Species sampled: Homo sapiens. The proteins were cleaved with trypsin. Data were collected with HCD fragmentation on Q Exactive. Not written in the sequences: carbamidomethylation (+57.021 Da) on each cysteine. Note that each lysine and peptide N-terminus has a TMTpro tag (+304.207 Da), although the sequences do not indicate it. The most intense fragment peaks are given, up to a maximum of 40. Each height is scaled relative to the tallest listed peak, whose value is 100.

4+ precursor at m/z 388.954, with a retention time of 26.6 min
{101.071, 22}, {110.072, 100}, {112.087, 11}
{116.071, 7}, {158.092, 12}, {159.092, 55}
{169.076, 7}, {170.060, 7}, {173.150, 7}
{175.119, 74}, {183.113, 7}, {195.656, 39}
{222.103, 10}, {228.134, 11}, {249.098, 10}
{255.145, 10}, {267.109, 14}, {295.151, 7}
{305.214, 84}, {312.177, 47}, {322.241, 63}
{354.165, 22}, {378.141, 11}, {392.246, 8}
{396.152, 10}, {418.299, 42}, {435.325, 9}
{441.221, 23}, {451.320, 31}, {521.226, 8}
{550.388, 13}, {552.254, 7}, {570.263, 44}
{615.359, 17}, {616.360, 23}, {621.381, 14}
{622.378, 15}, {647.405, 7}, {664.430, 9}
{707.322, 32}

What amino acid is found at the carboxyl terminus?
R = arginine.

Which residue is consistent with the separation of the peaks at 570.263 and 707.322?
It works out to 137.059, which fits histidine (H) (residue mass 137.059).

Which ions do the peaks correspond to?
y1 = 175.12; y2 = 312.18; y3 = 441.22; y4 = 570.26; y5 = 707.32; y5²⁺ = 354.17; b1 = 418.30; y1-NH3 = 158.09; y2-NH3 = 295.15; y4-H2O = 552.25; int(HE-H2O) = 249.10; int(HE) = 267.11; int(HEE-H2O) = 378.14; int(HEE) = 396.15; imm. Q = 101.07; imm. H = 110.07; imm. R-NH3 = 112.09; imm. W = 159.09; cleaved tag = 305.21

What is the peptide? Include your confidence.
IQNWHEEHR (confidence 0.99)

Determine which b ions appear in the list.
b1.

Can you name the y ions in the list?
y1, y2, y3, y4 and y5.

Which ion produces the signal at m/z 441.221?
The annotation at m/z 441.221 is y3, which stands for the last 3 residues (EHR), charge 1+.